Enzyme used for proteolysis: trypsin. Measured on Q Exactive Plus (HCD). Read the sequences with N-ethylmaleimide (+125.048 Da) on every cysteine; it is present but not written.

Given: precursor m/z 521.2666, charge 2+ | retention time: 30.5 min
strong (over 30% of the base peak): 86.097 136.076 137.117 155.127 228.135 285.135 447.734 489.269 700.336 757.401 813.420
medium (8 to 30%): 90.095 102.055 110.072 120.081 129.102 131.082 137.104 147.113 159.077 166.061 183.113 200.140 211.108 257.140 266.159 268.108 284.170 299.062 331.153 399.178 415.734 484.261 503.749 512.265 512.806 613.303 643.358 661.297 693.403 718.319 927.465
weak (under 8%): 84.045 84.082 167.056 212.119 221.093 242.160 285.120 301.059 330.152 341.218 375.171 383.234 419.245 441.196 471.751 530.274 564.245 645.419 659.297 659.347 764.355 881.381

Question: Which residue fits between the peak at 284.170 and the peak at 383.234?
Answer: Measured gap 99.064 versus residue mass 99.068: a match to valine (V).

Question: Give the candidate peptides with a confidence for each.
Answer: FHNLM(ox)VEK(+8)
ID confidence: 99%

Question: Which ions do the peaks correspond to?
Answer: E-H2O immonium (84.045), L/I immonium (86.097), E immonium (102.055), H immonium (110.072), F immonium (120.081), y1-H2O (137.117), y1 (155.127), a2 (257.140), y2-H2O (266.159), y2 (284.170), b2 (285.135), b5++ (330.152), int NLM(ox) (375.171), y3 (383.234), b3 (399.178), y7-CH4SO++ (415.734), y7++ (447.734), precursor-CH4SO++ (489.269), b4 (512.265), y4 (530.274), y5 (643.358), b5 (659.297), y6-CH4SO (693.403), y6 (757.401)